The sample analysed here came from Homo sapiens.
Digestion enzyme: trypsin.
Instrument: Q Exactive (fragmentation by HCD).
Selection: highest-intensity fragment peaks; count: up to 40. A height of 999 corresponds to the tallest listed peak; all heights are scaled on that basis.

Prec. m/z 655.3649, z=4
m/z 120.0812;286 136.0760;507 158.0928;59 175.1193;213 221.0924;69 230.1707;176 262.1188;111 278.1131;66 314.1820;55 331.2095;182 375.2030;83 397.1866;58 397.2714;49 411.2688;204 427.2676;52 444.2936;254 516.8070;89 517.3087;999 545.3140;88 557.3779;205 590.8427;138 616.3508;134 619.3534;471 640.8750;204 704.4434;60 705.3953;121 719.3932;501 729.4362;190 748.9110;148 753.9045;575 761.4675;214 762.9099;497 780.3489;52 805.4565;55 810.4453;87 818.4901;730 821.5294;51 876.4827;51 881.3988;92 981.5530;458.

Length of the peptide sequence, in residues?
20 amino acid residues.

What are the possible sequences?
[TMT6plex]-SFK[TMT6plex]PDFGAESIYGGFLLGVR [99%]

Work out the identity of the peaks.
175.1193  y(1)
331.2095  y(3)
444.2936  y(4)
557.3779  y(5)
704.4434  y(6)
761.4675  y(7)
818.4901  y(8)
981.5530  y(9)
821.5294  b(3)
411.2688  b(3)++
517.3087  b(5)++
590.8427  b(6)++
619.3534  b(7)++
719.3932  b(9)++
762.9099  b(10)++
158.0928  y(1)-NH3
314.1820  y(3)-NH3
427.2676  y(4)-NH3
753.9045  b(10)-H2O++
810.4453  b(11)-H2O++
221.0924  internal-YG
262.1188  internal-GGF
278.1131  internal-YGG
375.2030  internal-GGFL
120.0812  F immonium
136.0760  Y immonium
230.1707  tag ion
Probably mixed in: [TMT6plex]-ISDALLQLTC[Carbamidomethyl]VSC[Carbamidomethyl]VR [z=3] - b(3) 545.3140, b(4) 616.3508, b(5) 729.4362, y(6) 780.3489, y(7) 881.3988